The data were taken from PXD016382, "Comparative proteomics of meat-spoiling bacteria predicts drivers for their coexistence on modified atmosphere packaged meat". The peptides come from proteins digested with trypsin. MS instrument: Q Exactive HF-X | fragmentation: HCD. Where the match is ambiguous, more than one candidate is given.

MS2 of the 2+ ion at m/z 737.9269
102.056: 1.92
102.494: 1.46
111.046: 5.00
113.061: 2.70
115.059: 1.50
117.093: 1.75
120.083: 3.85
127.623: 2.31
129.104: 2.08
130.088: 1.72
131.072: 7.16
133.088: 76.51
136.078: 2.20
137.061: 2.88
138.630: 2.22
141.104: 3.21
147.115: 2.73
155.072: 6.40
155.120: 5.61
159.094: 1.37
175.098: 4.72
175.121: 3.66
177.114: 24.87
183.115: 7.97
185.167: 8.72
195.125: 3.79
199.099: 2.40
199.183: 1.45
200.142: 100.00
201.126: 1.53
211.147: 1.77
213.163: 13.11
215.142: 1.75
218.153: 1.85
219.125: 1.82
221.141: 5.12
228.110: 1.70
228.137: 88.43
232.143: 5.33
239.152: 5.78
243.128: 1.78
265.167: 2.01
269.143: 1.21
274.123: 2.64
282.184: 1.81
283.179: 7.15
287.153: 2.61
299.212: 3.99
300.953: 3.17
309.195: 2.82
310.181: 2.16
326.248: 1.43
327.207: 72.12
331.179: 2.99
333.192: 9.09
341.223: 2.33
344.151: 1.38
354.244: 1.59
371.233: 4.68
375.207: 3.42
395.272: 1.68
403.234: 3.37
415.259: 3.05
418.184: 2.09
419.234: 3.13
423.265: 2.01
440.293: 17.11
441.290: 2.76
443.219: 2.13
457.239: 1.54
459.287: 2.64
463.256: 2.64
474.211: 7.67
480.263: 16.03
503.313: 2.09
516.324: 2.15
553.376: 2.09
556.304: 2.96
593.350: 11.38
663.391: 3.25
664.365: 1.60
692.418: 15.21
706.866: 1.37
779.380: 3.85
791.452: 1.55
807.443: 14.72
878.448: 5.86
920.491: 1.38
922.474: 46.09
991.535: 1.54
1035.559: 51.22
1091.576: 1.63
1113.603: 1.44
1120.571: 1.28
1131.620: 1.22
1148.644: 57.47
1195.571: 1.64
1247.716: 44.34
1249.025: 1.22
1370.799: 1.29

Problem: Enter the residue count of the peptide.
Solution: 13 residues in total.

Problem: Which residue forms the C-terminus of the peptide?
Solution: R = arginine.

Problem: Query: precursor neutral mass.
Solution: 1473.839 Da, from (m/z − 1.00728) × 2.

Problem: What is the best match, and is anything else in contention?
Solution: NIVLIDDVLFTGR - 0.99

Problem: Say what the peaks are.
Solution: a2+ = 200.142, b2+ = 228.137, b3+ = 327.207, y10+ = 1148.644, y9+ = 1035.559, y8+ = 922.474, y11+ = 1247.716, b4+ = 440.293, y4+ = 480.263, y6+ = 692.418, y7+ = 807.443, int(IV) = 213.163, y5+ = 593.350, y3+ = 333.192, int(IV-CO) = 185.167, y2+ = 232.143, a3+ = 299.212, Imm-F = 120.083, y1+ = 175.121, int(LFTG) = 419.234, b3-H2O+ = 309.195, b3-NH3+ = 310.181, int(IDDV) = 443.219, b5+ = 553.376, b4-NH3+ = 423.265, int(IVL) = 326.248, int(IDD) = 344.151, y10-NH3+ = 1131.620

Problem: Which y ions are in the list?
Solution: y1, y2, y3, y4, y5, y6, y7, y8, y9, y10 and y11.

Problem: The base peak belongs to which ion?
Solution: m/z 200.142 corresponds to a2+, i.e. the first 2 residues (NI), charge 1+, minus CO.

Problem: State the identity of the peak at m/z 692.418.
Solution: m/z 692.418 is due to y6+, that is, the last 6 residues (VLFTGR), charge 1+.

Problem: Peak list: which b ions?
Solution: b2, b3, b4 and b5.